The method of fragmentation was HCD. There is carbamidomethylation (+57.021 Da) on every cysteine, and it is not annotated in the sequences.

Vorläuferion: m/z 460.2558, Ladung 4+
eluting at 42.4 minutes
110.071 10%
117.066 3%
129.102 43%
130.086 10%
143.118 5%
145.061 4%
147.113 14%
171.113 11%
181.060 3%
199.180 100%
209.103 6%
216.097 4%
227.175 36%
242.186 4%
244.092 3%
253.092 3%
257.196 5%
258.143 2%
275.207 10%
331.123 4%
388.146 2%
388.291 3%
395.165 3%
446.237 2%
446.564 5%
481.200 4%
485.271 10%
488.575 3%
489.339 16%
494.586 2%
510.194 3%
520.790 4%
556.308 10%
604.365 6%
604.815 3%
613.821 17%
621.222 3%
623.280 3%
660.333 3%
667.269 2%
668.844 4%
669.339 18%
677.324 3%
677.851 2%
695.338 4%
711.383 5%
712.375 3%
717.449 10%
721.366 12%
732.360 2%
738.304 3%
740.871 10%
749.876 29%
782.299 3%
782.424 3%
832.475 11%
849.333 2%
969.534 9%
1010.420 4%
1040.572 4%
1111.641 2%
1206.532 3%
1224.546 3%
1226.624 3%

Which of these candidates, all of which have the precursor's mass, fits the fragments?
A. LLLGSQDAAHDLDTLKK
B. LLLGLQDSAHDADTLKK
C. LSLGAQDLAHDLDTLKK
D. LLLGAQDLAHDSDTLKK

Choice A (LLLGSQDAAHDLDTLKK). Matched b and y fragment ions: 18 for A, 8 for B, 11 for C and 8 for D.

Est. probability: 99%
Assigned peaks:
immonium H	110.071
int(GS-CO)	117.066
y1-H2O	129.102
y1-NH3	130.086
int(LG-CO)	143.118
int(GS)	145.061
y1	147.113
int(LG)	171.113
a2	199.180
int(AH)	209.103
int(SQ)	216.097
b2	227.175
int(LK)	242.186
int(QD)	244.092
int(HD)	253.092
y2-H2O	257.196
int(LGS)	258.143
y2	275.207
int(SQD)	331.123
int(GSQD)	388.146
y3	388.291
int(DAAH)	395.165
int(HDLD)	481.200
y8 2+	485.271
y4	489.339
y9 2+	520.790
y10 2+	556.308
y5	604.365
y11-H2O 2+	604.815
y11 2+	613.821
y12-H2O 2+	668.844
y12-NH3 2+	669.339
y12 2+	677.851
y6	717.449
y13 2+	721.366
y14-H2O 2+	740.871
y14 2+	749.876
y7	832.475
y8	969.534
y9	1040.572
y11	1226.624